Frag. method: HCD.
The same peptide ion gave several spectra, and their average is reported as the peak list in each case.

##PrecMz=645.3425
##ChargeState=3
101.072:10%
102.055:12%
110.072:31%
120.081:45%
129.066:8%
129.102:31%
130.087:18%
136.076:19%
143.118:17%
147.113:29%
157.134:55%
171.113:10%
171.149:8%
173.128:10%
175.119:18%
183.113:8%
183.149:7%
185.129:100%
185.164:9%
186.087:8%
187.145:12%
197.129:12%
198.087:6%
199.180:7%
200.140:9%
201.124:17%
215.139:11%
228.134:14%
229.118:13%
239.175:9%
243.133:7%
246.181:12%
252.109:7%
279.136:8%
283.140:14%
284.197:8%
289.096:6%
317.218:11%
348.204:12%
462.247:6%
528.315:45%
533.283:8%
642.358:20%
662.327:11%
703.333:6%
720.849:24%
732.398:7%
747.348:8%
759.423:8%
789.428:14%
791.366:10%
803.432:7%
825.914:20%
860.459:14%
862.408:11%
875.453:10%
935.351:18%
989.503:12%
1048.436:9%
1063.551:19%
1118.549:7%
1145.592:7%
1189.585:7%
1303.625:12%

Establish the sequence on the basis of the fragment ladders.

Given a precursor m/z of 645.3425 and a charge of 3+, the neutral mass equals 1933.006 Da.

We read the y series from the C-terminus, starting from water plus a proton (19.018):
y1 147.113: +128.095 = K
y2 246.181: +99.068 = V
y3 317.218: +71.037 = A
y5 528.315: +211.097 = a mass that would fit N + P
y6 642.358: +114.043 = N
y7 789.428: +147.070 = F
y8 860.459: +71.031 = A
y9 989.503: +129.044 = E
y10 1118.549: +129.046 = E
y11 1189.585: +71.036 = A
y12 1303.625: +114.040 = N
Between the last y ion and the whole peptide (MH+): 630.39 = an open gap

b series read N-terminus first; origin at a proton (1.007):
b2 185.129: +184.122 = a mass that would fit A + L/I
b3 284.197: +99.068 = V
b? 1145.592: +861.395 = an open gap

Given the precursor mass, the b ion at 284.197 and the y ion at 1303.625 break bonds that are 347.20 apart: an open gap

The steps fix [gap 184.122]V[gap 347.20]NAEEAFN[gap 211.097]AVK, where a mass stands for residues that they leave open.

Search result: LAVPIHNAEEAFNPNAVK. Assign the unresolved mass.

Gap 184.122 -> LA (184.121)
Gap 347.20 -> PIH (347.196)
Gap 211.097 -> PN (211.096)
Peptide mass: 1933.006 Da (calculated).

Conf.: 0.99
Interpreted peaks:
m/z 102.055: Imm-E
m/z 110.072: Imm-H
m/z 120.081: Imm-F
m/z 129.102: y1-H2O
m/z 130.087: y1-NH3
m/z 143.118: internal-AV-CO
m/z 147.113: y1
m/z 157.134: a2
m/z 171.113: internal-AV
m/z 185.129: b2
m/z 186.087: internal-NA
m/z 197.129: internal-VP
m/z 246.181: y2
m/z 252.109: internal-HN
m/z 283.140: internal-PNA
m/z 284.197: b3
m/z 317.218: y3
m/z 348.204: internal-PIH
m/z 462.247: internal-PIHN
m/z 528.315: y5
m/z 533.283: internal-PIHNA
m/z 642.358: y6
m/z 662.327: internal-PIHNAE
m/z 720.849: y13(2+)
m/z 789.428: y7
m/z 825.914: y15(2+)
m/z 860.459: y8
m/z 875.453: y16(2+)
m/z 989.503: y9
m/z 1118.549: y10
m/z 1145.592: b11
m/z 1189.585: y11
m/z 1303.625: y12